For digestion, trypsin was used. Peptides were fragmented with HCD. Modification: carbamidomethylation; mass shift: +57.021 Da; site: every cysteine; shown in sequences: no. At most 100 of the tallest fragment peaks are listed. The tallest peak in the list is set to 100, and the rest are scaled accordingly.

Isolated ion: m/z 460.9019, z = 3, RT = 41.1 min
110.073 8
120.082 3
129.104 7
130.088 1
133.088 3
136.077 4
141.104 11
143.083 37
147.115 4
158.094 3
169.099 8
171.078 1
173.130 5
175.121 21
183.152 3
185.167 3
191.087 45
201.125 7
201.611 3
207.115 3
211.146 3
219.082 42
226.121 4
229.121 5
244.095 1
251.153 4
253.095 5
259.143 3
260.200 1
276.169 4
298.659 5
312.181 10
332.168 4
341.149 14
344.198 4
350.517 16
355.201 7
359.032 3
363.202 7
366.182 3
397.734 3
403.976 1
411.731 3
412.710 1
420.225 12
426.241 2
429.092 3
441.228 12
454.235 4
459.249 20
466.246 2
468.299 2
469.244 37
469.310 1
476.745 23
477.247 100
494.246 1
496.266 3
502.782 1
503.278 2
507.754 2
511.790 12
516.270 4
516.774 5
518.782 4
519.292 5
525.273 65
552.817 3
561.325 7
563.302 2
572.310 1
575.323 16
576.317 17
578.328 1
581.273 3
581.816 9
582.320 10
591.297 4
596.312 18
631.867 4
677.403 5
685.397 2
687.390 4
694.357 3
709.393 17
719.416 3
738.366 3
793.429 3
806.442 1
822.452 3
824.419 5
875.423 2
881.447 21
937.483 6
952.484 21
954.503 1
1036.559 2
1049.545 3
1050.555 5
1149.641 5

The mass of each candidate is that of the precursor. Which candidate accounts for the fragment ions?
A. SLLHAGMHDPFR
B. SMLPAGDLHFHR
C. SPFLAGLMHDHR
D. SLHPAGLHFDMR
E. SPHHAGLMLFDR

The answer is SMLPAGDLHFHR, option B. Looking at matched b and y ions, we get 2 for A, 17 for B, 5 for C, 4 for D and 1 for E.

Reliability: very strong, 99%
Assigned peaks:
525.273 y9(2+)
191.087 a2
219.082 b2
476.745 y8(2+)
175.121 y1
881.447 y7
952.484 y8
459.249 y3
596.312 y4
709.393 y5
350.517 y9(3+)
341.149 int PAGD
441.228 y7(2+)
141.104 int PA-28
312.181 y2
582.320 y10(2+) 13C
581.816 y10(2+)
169.099 int PA
110.073 imm(H)
355.201 y5(2+)
201.125 int DL-28
824.419 y6
229.121 int DL
298.659 y4(2+)
454.235 int PAGDL
591.297 int PAGDLH
226.121 int PAG
516.270 y9-18(2+)
251.153 int LH
332.168 b3
1049.545 y9
183.152 int LP-28
120.082 imm(F)
211.146 int LP
366.182 int DLH
158.094 y1-17
244.095 int AGD